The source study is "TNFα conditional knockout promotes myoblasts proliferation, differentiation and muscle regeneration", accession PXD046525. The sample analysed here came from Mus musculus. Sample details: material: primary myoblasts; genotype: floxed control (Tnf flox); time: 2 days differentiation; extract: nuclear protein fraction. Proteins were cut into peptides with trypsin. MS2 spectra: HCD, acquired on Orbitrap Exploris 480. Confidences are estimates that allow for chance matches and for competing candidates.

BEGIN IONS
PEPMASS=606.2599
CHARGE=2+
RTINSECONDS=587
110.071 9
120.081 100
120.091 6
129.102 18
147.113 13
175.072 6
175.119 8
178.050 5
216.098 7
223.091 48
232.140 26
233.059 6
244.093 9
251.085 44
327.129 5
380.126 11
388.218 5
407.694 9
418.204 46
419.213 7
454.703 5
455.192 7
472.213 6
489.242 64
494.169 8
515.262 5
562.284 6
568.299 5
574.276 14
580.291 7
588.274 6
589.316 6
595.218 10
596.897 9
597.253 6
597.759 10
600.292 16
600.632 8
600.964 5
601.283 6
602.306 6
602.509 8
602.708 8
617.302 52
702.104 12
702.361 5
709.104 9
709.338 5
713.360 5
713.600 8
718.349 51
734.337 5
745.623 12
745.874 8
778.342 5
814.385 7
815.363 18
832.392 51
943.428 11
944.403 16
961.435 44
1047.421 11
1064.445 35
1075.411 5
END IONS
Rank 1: FCENTQAGEGR (confidence 99%)
Calculated mass: 1210.5037 Da
Precursor mass error: +1.3 ppm
Backbone bonds with an ion: 9 of 10
Species: Mus musculus
Observed mass: 1210.505 Da
Stretches of unproven order: G8-E9
Interpreted peaks:
* 120.08 = F immonium
* 489.24 = y5
* 617.30 = y6
* 832.39 = y8
* 718.35 = y7
* 223.09 = a2
* 418.20 = y4
* 251.09 = b2
* 961.44 = y9
* 1064.45 = y10
* 232.14 = y2
* 815.36 = y8-NH3
* 944.40 = y9-NH3
* 943.43 = y9-H2O
* 380.13 = b3
* 1047.42 = y10-NH3
* 595.22 = b5
* 407.69 = y8-H2O++
* 244.09 = int(EN)
* 175.12 = y1
* 494.17 = b4
* 814.39 = y8-H2O
* 216.10 = int(NT)
* 472.21 = y5-NH3
* 597.25 = precursor-H2O++
* 233.06 = int(CE)